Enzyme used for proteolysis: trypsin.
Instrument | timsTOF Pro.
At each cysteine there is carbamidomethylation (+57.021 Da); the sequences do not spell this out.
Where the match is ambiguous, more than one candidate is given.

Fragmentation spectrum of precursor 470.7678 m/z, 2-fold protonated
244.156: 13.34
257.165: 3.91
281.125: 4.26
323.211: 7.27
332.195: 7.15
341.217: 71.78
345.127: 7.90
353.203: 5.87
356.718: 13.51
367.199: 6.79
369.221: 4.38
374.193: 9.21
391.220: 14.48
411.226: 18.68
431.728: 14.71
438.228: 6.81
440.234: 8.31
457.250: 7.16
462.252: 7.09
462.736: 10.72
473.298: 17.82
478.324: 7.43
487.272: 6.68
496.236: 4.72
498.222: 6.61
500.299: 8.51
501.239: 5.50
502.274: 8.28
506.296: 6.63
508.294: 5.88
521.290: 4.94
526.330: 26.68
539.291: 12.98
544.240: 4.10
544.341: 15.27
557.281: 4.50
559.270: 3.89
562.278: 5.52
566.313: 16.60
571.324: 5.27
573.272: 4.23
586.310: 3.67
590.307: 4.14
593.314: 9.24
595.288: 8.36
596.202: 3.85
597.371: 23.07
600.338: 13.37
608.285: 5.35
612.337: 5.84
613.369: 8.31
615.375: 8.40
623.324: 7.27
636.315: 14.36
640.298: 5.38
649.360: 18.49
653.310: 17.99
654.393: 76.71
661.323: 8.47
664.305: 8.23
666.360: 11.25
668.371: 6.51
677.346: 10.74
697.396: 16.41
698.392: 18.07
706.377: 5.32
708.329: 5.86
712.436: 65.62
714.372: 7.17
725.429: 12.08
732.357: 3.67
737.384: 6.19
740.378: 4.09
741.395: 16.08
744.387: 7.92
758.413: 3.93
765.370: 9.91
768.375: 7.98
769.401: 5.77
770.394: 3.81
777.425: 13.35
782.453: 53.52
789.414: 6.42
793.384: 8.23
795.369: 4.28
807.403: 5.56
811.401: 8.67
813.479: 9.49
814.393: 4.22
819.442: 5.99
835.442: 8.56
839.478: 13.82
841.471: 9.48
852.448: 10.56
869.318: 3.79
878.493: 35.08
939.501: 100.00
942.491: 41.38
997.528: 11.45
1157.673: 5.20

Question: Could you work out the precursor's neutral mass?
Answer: 939.521 Da, calculated as (m/z − 1.00728) × 2.

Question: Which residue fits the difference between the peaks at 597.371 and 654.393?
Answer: Taking the difference yields 57.022, in agreement with glycine (G), residue mass 57.021.

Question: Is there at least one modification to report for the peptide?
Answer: No, none.

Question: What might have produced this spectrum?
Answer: TGGAGAGKPPK, 99%

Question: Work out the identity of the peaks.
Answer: y3 at 341.217, y5 at 526.330, y6 at 597.371, y7 at 654.393, y8 at 725.429, y9 at 782.453, y10 at 839.478, precursor-17^2 at 462.252

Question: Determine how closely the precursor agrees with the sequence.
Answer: The m/z should be 470.7642 in theory, so the error is +7.7 ppm.

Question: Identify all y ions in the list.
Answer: y3, y5, y6, y7, y8, y9 and y10.

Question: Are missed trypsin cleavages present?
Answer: None were missed.